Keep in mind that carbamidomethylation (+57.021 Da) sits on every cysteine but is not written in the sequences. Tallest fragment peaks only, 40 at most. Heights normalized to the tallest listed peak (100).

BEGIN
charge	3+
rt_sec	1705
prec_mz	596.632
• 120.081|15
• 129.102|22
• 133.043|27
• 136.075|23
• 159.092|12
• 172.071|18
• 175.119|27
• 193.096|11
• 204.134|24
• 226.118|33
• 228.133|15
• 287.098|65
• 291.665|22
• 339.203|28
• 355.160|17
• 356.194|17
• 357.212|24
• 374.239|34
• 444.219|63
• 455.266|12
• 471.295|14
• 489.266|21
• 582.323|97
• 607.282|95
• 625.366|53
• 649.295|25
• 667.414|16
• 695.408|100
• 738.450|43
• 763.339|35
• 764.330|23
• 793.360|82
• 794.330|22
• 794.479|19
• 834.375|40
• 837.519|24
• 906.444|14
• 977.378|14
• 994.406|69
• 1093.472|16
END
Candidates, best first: {"KDLPQIVCANCN(+0.98)GLGK": "99%"}
Modified residues: deamidation on N12
Chemical formula: C74H126N22O25S2
Share of listed intensity explained: 51%
Annotated peaks: {"y_1-H2O+": 129.102, "C(cam) immonium": 133.043, "y_2+": 204.134, "b_2-H2O+": 226.118, "int(GLG)": 228.133, "b_5++": 291.665, "b_3-H2O+": 339.203, "b_3+": 357.212, "y_4+": 374.239, "y_5+": 489.266, "b_5+": 582.323, "y_6+": 649.295, "a_6+": 667.414, "b_6+": 695.408, "y_7+": 763.339, "b_7+": 794.479, "y_8+": 834.375, "y_9-NH3+": 977.378, "y_9+": 994.406, "y_10+": 1093.472}

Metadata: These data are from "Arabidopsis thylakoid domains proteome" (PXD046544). Derived from Arabidopsis thaliana. Sample details: strain: Col-0; genotype: wild type; material: thylakoid grana fraction. Protein digestion was performed with trypsin. The mass spectrometer used was Q Exactive, with HCD as the fragmentation method.